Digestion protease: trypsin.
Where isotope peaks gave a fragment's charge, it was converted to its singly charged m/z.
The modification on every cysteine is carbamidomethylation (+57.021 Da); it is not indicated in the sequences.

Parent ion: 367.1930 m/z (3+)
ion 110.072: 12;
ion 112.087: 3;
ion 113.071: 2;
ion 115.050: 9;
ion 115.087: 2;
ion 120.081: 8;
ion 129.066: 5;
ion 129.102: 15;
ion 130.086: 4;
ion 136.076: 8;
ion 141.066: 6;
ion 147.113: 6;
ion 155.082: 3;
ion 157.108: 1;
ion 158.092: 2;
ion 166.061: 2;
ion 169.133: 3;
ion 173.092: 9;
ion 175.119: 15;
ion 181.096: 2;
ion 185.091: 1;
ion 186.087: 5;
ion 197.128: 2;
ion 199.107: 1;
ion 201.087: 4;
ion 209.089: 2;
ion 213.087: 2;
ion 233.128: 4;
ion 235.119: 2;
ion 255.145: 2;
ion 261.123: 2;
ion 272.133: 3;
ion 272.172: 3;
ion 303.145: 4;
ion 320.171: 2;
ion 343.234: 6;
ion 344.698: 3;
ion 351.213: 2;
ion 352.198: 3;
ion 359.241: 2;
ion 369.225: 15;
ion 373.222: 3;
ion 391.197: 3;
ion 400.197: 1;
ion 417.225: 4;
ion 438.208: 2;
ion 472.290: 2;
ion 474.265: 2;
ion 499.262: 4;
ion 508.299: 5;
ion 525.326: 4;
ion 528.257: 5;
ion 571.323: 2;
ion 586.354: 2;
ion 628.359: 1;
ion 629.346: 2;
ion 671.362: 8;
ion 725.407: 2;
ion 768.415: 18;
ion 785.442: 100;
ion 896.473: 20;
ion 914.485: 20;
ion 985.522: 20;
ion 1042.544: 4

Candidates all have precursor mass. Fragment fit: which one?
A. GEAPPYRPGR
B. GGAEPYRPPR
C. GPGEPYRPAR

Choice B (GGAEPYRPPR).

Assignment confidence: confident
Peak labels:
112.087	imm(R-NH3)
115.050	b2
129.066	internal GA
136.076	imm(Y)
157.108	y1-H2O
158.092	a3
173.092	internal AE-CO
175.119	y1
186.087	b3
201.087	internal AE
233.128	internal PY-CO
255.145	y2-NH3
261.123	internal PY
272.172	y2
320.171	internal YR
344.698	y5 2+
351.213	y3-H2O
352.198	y3-NH3
369.225	y3
417.225	internal PYR
508.299	y4-NH3
525.326	y4
671.362	y5-NH3
768.415	y6-NH3
785.442	y6
896.473	y7-H2O
914.485	y7
985.522	y8
1042.544	y9